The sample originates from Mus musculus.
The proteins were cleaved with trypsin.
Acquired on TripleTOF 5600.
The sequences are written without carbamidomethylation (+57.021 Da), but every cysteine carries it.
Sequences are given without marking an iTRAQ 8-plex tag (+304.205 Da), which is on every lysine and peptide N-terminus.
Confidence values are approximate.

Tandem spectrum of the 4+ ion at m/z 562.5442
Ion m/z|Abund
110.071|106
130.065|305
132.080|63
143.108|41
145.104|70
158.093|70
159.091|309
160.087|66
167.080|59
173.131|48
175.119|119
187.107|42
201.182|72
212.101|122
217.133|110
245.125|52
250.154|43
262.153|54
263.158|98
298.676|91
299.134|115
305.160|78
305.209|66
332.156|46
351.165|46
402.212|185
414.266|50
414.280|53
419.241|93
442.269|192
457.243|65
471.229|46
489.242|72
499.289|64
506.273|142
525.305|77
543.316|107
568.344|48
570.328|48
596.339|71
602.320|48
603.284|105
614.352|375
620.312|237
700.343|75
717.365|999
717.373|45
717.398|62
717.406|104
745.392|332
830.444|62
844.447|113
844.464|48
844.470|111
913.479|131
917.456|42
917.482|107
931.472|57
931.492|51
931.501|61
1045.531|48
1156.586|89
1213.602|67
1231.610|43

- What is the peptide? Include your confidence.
    HTAMVSWGGVSIPNSPFR (confident, 99%)

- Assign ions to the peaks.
  y6 = 717.365, b3 = 614.352, b4 = 745.392, Imm-W = 159.091, y5 = 620.312, b1 = 442.269, y3-NH3 = 402.212, y4 = 506.273, b6-H2O = 913.479, int PN = 212.101, y1 = 175.119, int PNS = 299.134, b2 = 543.316, y8 = 917.482, Imm-H = 110.071, y5-NH3 = 603.284, b2-H2O++ = 263.158, y3 = 419.241, b3-H2O++ = 298.676, b8-H2O = 1156.586, y2-NH3 = 305.160, b2-H2O = 525.305, y6-NH3 = 700.343, y4-NH3 = 489.242, b3-H2O = 596.339, y1-NH3 = 158.093, b9-H2O = 1213.602, whole tag = 305.209, b6-H2O++ = 457.243, a4 = 717.398, y7 = 830.444, b6 = 931.501, a1 = 414.280, y4-NH3++ = 245.125, b5 = 844.464, b9 = 1231.610, int VS = 187.107

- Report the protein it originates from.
  Filamin-A (Flna, Q8BTM8), residues 743 to 760.

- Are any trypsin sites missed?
  No site was missed.

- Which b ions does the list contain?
  b1, b2, b3, b4, b5, b6 and b9.